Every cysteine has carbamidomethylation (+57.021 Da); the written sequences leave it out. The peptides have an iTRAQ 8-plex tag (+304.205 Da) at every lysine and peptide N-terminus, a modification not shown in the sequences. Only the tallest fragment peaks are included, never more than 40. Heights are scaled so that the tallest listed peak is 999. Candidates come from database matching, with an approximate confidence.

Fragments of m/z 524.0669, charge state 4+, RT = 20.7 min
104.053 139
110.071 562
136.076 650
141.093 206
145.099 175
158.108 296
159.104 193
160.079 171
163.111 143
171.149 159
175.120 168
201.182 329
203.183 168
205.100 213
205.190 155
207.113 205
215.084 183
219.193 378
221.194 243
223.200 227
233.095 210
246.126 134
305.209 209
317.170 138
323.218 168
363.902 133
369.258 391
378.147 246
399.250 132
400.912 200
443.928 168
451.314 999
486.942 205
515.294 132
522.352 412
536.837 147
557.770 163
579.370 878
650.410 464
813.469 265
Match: KPTHQEELAK
ID confidence: confident, 99%
Molecular formula: C72[13C]21H157N24[15N]3O26
Precursor mass error: -1.1 ppm
Backbone bonds with an ion: 7 of 9
From protein: Putative poly(U)-binding-splicing factor half pint isoform X2 (C7M84_024306, A0A423U1E7)
Residues: 324-333
Species: Penaeus vannamei
Neutral mass: 2092.238 Da
Ions assigned: y1 (451.31), y2 (522.35), b1++ (369.26), b4++ (536.84), b5+++ (400.91), b6+++ (443.93), b7+++ (486.94), H immonium (110.07), cleaved tag (305.21)

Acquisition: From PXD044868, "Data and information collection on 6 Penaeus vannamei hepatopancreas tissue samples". Biological source: Penaeus vannamei. Sample conditions: material: hepatopancreas; treatment: white spot syndrome virus infection; time: 12 h post infection. Proteolysis was carried out with trypsin. Instrument: Q Exactive HF.